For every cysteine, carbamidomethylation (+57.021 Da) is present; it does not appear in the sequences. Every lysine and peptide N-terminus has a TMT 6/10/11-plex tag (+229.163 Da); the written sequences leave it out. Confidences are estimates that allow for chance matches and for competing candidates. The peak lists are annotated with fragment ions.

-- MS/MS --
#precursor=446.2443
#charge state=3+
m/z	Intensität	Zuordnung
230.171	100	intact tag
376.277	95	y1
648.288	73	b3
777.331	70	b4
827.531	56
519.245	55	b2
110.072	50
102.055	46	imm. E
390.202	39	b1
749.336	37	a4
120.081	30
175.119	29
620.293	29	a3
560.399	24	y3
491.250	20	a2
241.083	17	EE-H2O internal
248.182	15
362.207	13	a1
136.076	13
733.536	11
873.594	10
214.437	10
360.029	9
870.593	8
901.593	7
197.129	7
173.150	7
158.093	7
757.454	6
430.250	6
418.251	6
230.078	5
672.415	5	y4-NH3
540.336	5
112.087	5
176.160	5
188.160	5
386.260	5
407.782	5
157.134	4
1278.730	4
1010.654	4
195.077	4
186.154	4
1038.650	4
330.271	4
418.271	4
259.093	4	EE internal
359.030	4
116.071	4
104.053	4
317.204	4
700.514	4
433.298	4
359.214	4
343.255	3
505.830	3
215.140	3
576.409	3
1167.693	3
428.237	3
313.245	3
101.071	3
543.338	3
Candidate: CEEEIAK
ID confidence: high
Modified residues: only the fixed ones | Elemental formula: C51[13C]8H99N11[15N]2O19S | Calculated monoisotopic mass: 1335.7110 Da | Precursor mass error: +0.1 ppm | Cleavages seen: 5 of 6 | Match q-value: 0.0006 | Observed mass: 1335.711 Da

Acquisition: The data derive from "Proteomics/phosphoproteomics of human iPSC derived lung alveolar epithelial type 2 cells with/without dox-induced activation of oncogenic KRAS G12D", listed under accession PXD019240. The sample was prepared from Homo sapiens. Sample conditions: strain: iPSC line with NKX2-1 GFP and SFTPC tdTomato reporters; material: iPSC-derived alveolar epithelial type 2 cells; genotype: doxycycline-inducible KRAS G12D in AAVS1; extract: whole proteome; tmt mix: doxycycline vs vehicle. Proteins were digested with trypsin. The instrument in this experiment was Q Exactive HF-X. Multiply charged fragments may be listed at their singly charged m/z, since the data were charge-deconvoluted.